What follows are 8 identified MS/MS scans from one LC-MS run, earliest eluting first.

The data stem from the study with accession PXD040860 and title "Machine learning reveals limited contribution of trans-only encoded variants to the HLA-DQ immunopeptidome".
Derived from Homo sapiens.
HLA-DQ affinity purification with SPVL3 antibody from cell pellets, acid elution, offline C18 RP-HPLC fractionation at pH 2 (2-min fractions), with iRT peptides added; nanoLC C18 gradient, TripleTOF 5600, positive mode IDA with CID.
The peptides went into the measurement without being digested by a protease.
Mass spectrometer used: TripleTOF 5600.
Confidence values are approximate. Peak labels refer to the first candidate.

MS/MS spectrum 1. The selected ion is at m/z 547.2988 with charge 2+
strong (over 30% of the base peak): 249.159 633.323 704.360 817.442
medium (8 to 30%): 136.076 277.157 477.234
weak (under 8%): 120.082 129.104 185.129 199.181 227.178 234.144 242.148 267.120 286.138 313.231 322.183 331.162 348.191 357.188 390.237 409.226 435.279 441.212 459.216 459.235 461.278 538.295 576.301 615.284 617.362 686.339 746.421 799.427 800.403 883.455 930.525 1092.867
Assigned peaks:
477.234	y4
704.360	y7
817.442	y8
409.226	y8^2
930.525	y9
277.157	b2
390.237	b3
617.362	b6
459.216	y4-H2O
686.339	y7-H2O
799.427	y8-H2O
800.403	y8-NH3
249.159	a2
538.295	parent-H2O^2
199.181	int(IL-CO)
227.178	int(IL)
331.162	int(SDK)
136.076	Imm-Y
Leading candidate: YILLGGSDKQ
Conf.: 85%
Alternative assignments: YLAEVSNGLK 10%
Another sequence also explains some of the peaks.
Observed mass: 1092.583 Da
Stretches of unproven order: L4-G6, S7-Q10

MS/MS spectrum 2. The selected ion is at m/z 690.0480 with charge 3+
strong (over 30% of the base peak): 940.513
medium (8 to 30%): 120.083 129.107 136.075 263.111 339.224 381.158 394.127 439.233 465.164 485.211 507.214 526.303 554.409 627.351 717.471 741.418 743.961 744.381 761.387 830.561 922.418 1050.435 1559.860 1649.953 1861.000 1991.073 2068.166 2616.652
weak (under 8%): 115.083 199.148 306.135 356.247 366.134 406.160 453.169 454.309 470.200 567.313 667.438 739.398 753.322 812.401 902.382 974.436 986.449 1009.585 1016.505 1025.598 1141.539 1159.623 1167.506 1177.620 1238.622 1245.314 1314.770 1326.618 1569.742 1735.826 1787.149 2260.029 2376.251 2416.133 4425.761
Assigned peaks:
1238.622	y11
554.409	b5
717.471	b6
830.561	b7
743.961	b13^2
1649.953	b14
940.513	b16^2
394.127	int(YDD)
465.164	int(AYDD)
507.214	int(YDDL)
136.075	Imm-Y
Leading candidate: KKVVVYLQKLDTAYDDLG
Conf.: 90%
Alternative assignments: none found
Observed mass: 2067.122 Da
Stretches of unproven order: K1-V5, Q8-A13, L17-G18

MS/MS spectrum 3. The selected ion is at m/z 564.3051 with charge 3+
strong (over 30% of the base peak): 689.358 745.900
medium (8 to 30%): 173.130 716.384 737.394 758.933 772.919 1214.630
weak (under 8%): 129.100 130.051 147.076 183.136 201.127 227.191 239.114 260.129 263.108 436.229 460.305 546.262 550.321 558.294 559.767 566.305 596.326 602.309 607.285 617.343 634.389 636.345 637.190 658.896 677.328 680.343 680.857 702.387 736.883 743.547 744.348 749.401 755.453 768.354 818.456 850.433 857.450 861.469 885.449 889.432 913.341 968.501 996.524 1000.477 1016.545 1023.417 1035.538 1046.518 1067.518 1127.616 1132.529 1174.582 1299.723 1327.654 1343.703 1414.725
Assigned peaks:
147.076	y1
749.401	y6
850.433	y7
1035.538	y9
596.326	y10^2
689.358	y11^2
745.900	y12^2
201.127	b2
716.384	b12^2
772.919	b13^2
130.051	y1-NH3
617.343	y5-NH3
1174.582	y10-NH3
680.343	y11-H2O^2
680.857	y11-NH3^2
736.883	y12-H2O^2
737.394	y12-NH3^2
1414.725	b12-NH3
173.130	a2
558.294	parent-H2O^3
Leading candidate: SLLWRANTDRAFLQ
Conf.: 99%
Alternative assignments: none found
Observed mass: 1689.893 Da
Stretches of unproven order: S1-L2, A6-N7, D9-F12

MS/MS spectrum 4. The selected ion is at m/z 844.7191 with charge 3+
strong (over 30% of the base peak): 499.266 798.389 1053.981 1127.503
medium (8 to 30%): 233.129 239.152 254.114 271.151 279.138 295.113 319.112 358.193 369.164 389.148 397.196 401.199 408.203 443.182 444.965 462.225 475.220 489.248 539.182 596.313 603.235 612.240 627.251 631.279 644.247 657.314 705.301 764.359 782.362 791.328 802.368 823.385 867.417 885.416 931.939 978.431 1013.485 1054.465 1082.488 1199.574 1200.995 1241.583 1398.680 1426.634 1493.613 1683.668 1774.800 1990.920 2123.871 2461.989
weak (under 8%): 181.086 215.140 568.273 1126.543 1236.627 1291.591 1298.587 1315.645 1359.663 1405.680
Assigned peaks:
279.138	y2
499.266	b4
596.313	b5
798.389	b7
885.416	b8
1241.583	b11
1298.587	b12
1426.634	b13
782.362	b14^2
867.417	b16^2
931.939	b17^2
1053.981	b19^2
1127.503	b20^2
215.140	y2-CH4SO
802.368	b15-NH3^2
823.385	parent-CH4SO^3
271.151	int(RN)
295.113	int(FM[Oxidation])
539.182	int(EDFM[Oxidation])
Leading candidate: DRNLPSDSQDLGQHGLEEDFM[Oxidation]L
Conf.: 99%
Alternative assignments: none found
Observed mass: 2531.135 Da
Stretches of unproven order: D1-L4, S6-D7, Q9-L11, G15-L16, E18-D19, M21-L22

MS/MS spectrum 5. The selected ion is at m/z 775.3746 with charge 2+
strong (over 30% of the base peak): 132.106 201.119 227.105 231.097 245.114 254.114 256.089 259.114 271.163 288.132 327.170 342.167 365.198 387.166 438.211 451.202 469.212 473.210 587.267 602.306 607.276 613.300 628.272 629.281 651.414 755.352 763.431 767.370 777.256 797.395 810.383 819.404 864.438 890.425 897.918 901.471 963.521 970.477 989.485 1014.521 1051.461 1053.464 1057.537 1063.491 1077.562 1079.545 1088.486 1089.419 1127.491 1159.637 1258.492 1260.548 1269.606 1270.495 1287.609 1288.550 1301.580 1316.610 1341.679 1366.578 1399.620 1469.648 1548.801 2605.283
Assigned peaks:
963.521	y9
1077.562	y10
1014.521	b9
1287.609	b12
1269.606	b12-H2O
Leading candidate: DDLENVKSLGTDLM
Conf.: 90%
Alternative assignments: none found
Observed mass: 1548.735 Da
Stretches of unproven order: D1-E4, V6-L9, G10-D12, L13-M14

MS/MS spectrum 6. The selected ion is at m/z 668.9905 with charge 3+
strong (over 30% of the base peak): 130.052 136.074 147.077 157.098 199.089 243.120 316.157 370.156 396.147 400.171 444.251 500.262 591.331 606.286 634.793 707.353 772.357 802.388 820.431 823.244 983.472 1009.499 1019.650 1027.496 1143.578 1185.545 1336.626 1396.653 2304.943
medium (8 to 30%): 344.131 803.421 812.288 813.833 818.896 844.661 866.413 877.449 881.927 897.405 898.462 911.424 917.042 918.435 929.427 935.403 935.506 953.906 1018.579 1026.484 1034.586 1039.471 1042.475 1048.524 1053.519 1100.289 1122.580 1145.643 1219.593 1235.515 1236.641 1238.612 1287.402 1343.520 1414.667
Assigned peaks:
147.077	y1
444.251	y4
707.353	b7
820.431	b8
983.472	b9
1185.545	b11
1414.667	b13
130.052	y1-NH3
918.435	y8-NH3
1396.653	b13-H2O
136.074	Imm-Y
Leading candidate: TPQGPPEIYSDTQFPSLQ
Conf.: 90%
Alternative assignments: none found
Observed mass: 2003.950 Da
Stretches of unproven order: T1-E7, S10-D11, T12-Q13, P15-L17

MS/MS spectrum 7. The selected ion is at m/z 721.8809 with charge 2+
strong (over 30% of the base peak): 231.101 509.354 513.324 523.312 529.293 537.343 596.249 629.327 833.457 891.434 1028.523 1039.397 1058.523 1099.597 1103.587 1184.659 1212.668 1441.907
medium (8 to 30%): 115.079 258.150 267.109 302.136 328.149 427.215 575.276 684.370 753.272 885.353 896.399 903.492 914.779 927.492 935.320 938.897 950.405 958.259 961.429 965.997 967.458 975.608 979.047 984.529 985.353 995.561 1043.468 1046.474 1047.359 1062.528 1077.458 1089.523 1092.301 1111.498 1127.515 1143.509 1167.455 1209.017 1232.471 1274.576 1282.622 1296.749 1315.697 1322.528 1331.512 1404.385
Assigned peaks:
629.327	y5
927.492	y8
231.101	b2
302.136	b3
1212.668	b11
Leading candidate: [Acetyl]-TSALTQGLERIPD
Conf.: 90%
Alternative assignments: none found
Observed mass: 1441.747 Da
Stretches of unproven order: T1-S2, L4-T5, Q6-L8, E9-I11, P12-D13

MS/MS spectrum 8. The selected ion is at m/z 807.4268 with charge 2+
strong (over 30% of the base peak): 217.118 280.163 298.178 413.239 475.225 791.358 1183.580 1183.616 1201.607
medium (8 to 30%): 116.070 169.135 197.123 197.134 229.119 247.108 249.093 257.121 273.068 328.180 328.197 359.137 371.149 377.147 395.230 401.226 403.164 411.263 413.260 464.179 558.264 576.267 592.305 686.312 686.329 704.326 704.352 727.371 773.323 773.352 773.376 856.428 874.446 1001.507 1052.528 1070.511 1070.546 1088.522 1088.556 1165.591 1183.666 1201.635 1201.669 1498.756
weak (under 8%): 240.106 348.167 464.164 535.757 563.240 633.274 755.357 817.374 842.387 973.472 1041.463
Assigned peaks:
116.070	y1
217.118	y2
413.239	y4
229.119	b2
475.225	b4
576.267	b5
704.326	b6
791.358	b7
1001.507	b9
1088.522	b10
1201.607	b11
298.178	y3-H2O
395.230	y4-H2O
558.264	b5-H2O
686.312	b6-H2O
773.352	b7-H2O
1070.511	b10-H2O
247.108	int(VM[Oxidation])
359.137	int(M[Oxidation]TQ-H2O)
377.147	int(M[Oxidation]TQ)
464.179	int(M[Oxidation]TQS)
Leading candidate: DIVM[Oxidation]TQSPLSLPVTP
Conf.: 99%
Alternative assignments: none found
Observed mass: 1612.839 Da
Stretches of unproven order: D1-I2, V3-M4, P8-L9, P12-V13